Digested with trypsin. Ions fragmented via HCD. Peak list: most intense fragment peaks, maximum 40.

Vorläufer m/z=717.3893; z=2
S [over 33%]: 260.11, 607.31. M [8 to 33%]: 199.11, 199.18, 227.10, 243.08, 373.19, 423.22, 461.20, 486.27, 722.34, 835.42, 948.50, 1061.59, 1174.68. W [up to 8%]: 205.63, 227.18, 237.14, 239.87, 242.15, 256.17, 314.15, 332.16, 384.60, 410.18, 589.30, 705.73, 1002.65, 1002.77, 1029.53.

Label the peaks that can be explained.
- 423.22: y(3) +FEK
- 607.31: y(5) +PS
- 722.34: y(6) +D
- 835.42: y(7) +L
- 948.50: y(8) +L
- 1061.59: y(9) +L
- 1174.68: y(10) +L
- 260.11: b(2) +MQ
- 373.19: b(3) +L
- 486.27: b(4) +L
- 589.30: y(5)-H2O
- 243.08: b(2)-NH3
- 199.18: internal LL-CO
- 227.18: internal LL
- 242.15: internal QL
- 314.15: internal PSF-H2O
- 332.16: internal PSF
- 461.20: internal PSFE

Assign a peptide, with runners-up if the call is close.
MQLLLLDPSFEK
Confidence: very strong, 99%

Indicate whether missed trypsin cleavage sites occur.
Zero.

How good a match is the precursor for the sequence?
Compared with the calculated m/z (717.3891), the error amounts to +0.3 ppm.

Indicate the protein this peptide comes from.
Uncharacterized protein (CT1314, Q8KCU6), residues 267 to 278.

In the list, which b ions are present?
b2, b3 and b4.